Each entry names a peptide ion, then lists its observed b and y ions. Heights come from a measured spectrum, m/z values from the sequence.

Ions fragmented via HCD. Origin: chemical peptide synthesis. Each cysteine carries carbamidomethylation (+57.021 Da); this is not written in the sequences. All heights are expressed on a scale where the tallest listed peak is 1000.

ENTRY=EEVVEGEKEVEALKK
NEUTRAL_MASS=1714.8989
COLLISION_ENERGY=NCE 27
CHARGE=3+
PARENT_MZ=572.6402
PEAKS
1) 944.578(9) [y8]
2) 816.483(33) [y7]
3) 793.935(44) [y14++]
4) 785.404(20) [b14++]
5) 729.414(562) [y13++]
6) 687.440(36) [y6]
7) 679.880(959) [y12++]
8) 630.346(1000) [y11++]
9) 588.372(136) [y5]
10) 565.824(690) [y10++]
11) 537.314(21) [y9++]
12) 472.792(56) [y8++]
13) 459.329(75) [y4]
14) 457.229(12) [b4]
15) 408.745(8) [y7++]
16) 388.292(20) [y3]
17) 358.161(45) [b3]
18) 344.224(40) [y6++]
19) 294.689(22) [y5++]
20) 275.208(39) [y2]
21) 259.092(158) [b2]
22) 230.168(7) [y4++]
23) 147.113(62) [y1]
//

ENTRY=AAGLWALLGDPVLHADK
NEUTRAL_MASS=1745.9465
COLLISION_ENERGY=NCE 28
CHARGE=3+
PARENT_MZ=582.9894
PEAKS
1) 1064.573(63) [y10]
2) 951.489(139) [y9]
3) 838.462(62) [y16++]
4) 802.943(71) [y15++]
5) 779.441(135) [y7]
6) 717.891(149) [y13++]
7) 624.851(97) [y12++]
8) 589.332(86) [y11++]
9) 583.320(1000) [y5]
10) 532.790(63) [y10++]
11) 390.224(103) [y7++]
12) 313.187(68) [b4]
13) 200.103(97) [b3]
14) 147.113(36) [y1]
15) 143.081(66) [b2]
//

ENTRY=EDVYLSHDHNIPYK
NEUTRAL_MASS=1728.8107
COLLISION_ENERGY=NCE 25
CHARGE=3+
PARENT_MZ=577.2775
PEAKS
1) 1110.533(21) [y9]
2) 886.442(49) [y7]
3) 800.891(84) [y13++]
4) 792.360(15) [b13++]
5) 771.415(45) [y6]
6) 743.378(335) [y12++]
7) 693.844(1000) [y11++]
8) 634.356(46) [y5]
9) 612.312(753) [y10++]
10) 555.770(727) [y9++]
11) 520.313(34) [y4]
12) 512.254(125) [y8++]
13) 507.209(8) [b4]
14) 443.725(11) [y7++]
15) 407.229(242) [y3]
16) 386.211(42) [y6++]
17) 344.145(44) [b3]
18) 310.176(28) [y2]
19) 245.077(219) [b2]
20) 147.113(56) [y1]
//

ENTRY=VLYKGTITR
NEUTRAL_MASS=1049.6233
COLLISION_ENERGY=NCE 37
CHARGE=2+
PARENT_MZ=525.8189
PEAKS
1) 951.562(83) [y8]
2) 838.478(787) [y7]
3) 675.415(576) [y6]
4) 547.320(1000) [y5]
5) 490.298(89) [y4]
6) 476.285(71) [y8++]
7) 419.743(112) [y7++]
8) 389.251(50) [y3]
9) 338.211(169) [y6++]
10) 276.167(43) [y2]
11) 213.160(225) [b2]
12) 175.119(434) [y1]
//

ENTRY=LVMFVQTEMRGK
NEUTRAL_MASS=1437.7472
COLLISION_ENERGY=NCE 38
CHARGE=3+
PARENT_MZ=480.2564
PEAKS
1) 1095.562(169) [y9]
2) 948.493(390) [y8]
3) 948.486(390) [b8]
4) 849.425(587) [y7]
5) 721.366(1000) [y6]
6) 718.396(181) [b6]
7) 620.318(202) [y5]
8) 548.284(61) [y9++]
9) 491.276(282) [y4]
10) 491.269(282) [b4]
11) 474.750(84) [y8++]
12) 425.216(61) [y7++]
13) 213.160(424) [b2]
14) 147.113(352) [y1]
//

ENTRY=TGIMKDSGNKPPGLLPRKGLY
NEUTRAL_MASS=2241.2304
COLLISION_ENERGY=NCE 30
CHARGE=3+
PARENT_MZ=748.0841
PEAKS
1) 1210.731(155) [y11]
2) 1113.678(252) [y10]
3) 1042.588(6) [y19++]
4) 1032.514(169) [b10]
5) 986.046(86) [y18++]
6) 959.604(16) [y8]
7) 920.526(104) [y17++]
8) 904.419(64) [b9]
9) 856.478(125) [y16++]
10) 846.520(44) [y7]
11) 798.965(75) [y15++]
12) 790.376(15) [b8]
13) 733.436(120) [y6]
14) 726.938(7) [y13++]
15) 698.866(15) [b14++]
16) 669.916(32) [y12++]
17) 646.323(67) [b6]
18) 642.324(11) [b13++]
19) 613.814(8) [b12++]
20) 605.869(1000) [y11++]
21) 565.287(133) [b11++]
22) 557.343(135) [y10++]
23) 531.296(14) [b5]
24) 516.761(19) [b10++]
25) 508.816(5) [y9++]
26) 480.282(8) [y4]
27) 423.763(6) [y7++]
28) 403.201(33) [b4]
29) 367.221(7) [y6++]
30) 272.160(213) [b3]
31) 182.081(16) [y1]
32) 159.076(33) [b2]
//

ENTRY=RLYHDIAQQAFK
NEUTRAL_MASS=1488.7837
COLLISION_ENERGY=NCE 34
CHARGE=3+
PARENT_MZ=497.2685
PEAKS
1) 997.521(112) [b8]
2) 920.484(77) [y8]
3) 869.463(131) [b7]
4) 805.457(93) [y7]
5) 798.426(69) [b6]
6) 692.373(300) [y6]
7) 685.342(369) [b5]
8) 621.336(67) [y5]
9) 598.812(26) [b10++]
10) 570.315(124) [b4]
11) 563.294(131) [b9++]
12) 529.275(18) [y9++]
13) 499.264(258) [b8++]
14) 493.277(67) [y4]
15) 435.235(200) [b7++]
16) 433.256(463) [b3]
17) 399.716(141) [b6++]
18) 365.218(90) [y3]
19) 343.174(1000) [b5++]
20) 294.181(153) [y2]
21) 285.661(265) [b4++]
22) 270.192(60) [b2]
23) 217.132(13) [b3++]
24) 147.113(178) [y1]
//

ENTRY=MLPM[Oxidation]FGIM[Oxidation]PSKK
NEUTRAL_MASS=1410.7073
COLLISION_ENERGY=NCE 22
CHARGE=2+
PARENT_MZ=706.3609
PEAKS
1) 1265.609(14) [b11]
2) 1167.590(66) [y10]
3) 953.429(20) [b8]
4) 923.502(18) [y8]
5) 776.433(19) [y7]
6) 640.841(21) [y11++]
7) 636.288(13) [b5]
8) 633.308(9) [b11++]
9) 606.328(12) [y5]
10) 584.299(1000) [y10++]
11) 459.293(29) [y4]
12) 245.132(30) [b2]
13) 147.113(28) [y1]
//